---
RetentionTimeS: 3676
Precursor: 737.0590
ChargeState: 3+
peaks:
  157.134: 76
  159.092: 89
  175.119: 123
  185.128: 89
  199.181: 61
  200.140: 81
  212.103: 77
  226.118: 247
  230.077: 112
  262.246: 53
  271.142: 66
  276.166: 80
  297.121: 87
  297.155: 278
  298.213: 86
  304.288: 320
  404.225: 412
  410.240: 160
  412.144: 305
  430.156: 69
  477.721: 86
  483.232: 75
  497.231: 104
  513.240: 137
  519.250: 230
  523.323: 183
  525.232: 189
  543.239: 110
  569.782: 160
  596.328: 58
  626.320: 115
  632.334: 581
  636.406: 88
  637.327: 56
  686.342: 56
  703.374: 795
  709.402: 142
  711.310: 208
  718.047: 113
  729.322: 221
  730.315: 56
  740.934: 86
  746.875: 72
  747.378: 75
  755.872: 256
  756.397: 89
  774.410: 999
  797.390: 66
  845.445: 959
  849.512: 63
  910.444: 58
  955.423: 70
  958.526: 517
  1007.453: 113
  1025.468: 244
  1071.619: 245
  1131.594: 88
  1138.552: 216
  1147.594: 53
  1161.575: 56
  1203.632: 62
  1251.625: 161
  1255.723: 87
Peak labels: 157.134 -> int(AL-CO), 159.092 -> imm(W), 175.119 -> y1, 185.128 -> int(AL), 226.118 -> int(PQ), 230.077 -> int(GGD), 276.166 -> y2, 297.121 -> b4-H2O, 297.155 -> int(PQA), 298.213 -> int(ALL), 404.225 -> y3, 410.240 -> int(PQAL), 412.144 -> b5-H2O, 430.156 -> b5, 483.232 -> int(WPQA), 519.250 -> y4, 523.323 -> int(PQALL), 525.232 -> b6-H2O, 543.239 -> b6, 632.334 -> y5, 636.406 -> int(PQALLL), 686.342 -> y6-NH3, 703.374 -> y6, 711.310 -> b7-H2O, 729.322 -> b7, 740.934 -> y14++, 756.397 -> y7-H2O, 774.410 -> y7, 845.445 -> y8, 958.526 -> y9, 1007.453 -> b10-H2O, 1025.468 -> b10, 1071.619 -> y10, 1138.552 -> b11, 1251.625 -> b12, 1255.723 -> y12
Candidates, best first:
1. EAGGDIWPQALLLAAAIDQTR: 99%
Molecular formula: C98H157N27O31
Calculated mass: 2208.1539 Da
Explained intensity: 77%
Bonds covered: 15 of 20
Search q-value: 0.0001
Source protein: tRNA nucleotidyltransferase/poly(A) polymerase family protein (TGGT1_315810, S7VUV9)
Residues: 985-1005
Stretches of unproven order: E1-D5, P8-Q9

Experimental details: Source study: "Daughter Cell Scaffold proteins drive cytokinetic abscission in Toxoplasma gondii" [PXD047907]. Species: Toxoplasma gondii GT1. Conditions of this sample: material: tachyzoites. Enzymatic digestion was performed using trypsin. The instrument used was Q Exactive.